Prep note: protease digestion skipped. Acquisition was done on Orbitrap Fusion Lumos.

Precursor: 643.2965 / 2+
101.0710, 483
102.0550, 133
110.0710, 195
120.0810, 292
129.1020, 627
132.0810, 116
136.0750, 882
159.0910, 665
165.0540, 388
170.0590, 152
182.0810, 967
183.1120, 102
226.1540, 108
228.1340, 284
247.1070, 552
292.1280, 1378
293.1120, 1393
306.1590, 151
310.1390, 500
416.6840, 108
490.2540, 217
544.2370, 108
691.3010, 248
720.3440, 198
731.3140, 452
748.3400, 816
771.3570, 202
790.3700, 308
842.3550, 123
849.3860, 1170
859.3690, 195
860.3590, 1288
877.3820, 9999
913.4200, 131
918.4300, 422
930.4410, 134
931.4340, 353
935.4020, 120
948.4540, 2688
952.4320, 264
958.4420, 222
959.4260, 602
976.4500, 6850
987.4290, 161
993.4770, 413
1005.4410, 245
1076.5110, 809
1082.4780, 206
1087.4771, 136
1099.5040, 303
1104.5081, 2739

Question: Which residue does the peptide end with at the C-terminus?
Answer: Residue: tyrosine (Y).

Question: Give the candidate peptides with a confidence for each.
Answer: WFREEEVQY [99%]

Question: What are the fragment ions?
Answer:
| m/z | ion |
|---|---|
| 182.0810 | y1 |
| 310.1390 | y2 |
| 952.4320 | y7 |
| 1099.5040 | y8 |
| 490.2540 | b3 |
| 748.3400 | b5 |
| 877.3820 | b6 |
| 976.4500 | b7 |
| 1104.5081 | b8 |
| 292.1280 | y2-H2O |
| 293.1120 | y2-NH3 |
| 935.4020 | y7-NH3 |
| 1082.4780 | y8-NH3 |
| 731.3140 | b5-NH3 |
| 859.3690 | b6-H2O |
| 860.3590 | b6-NH3 |
| 958.4420 | b7-H2O |
| 959.4260 | b7-NH3 |
| 1087.4771 | b8-NH3 |
| 306.1590 | a2 |
| 720.3440 | a5 |
| 849.3860 | a6 |
| 948.4540 | a7 |
| 1076.5110 | a8 |
| 228.1340 | internal VQ |
| 544.2370 | internal REEE |
| 101.0710 | imm Q |
| 102.0550 | imm E |
| 120.0810 | imm F |
| 136.0750 | imm Y |
| 159.0910 | imm W |

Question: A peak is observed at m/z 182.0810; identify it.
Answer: The ion y1 gives the peak at m/z 182.0810; it corresponds to the last residue (Y), charge 1+.

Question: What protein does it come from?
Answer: Antiviral innate immune response receptor RIG-I (RIGI, O95786, Homo sapiens), residues 32 to 40.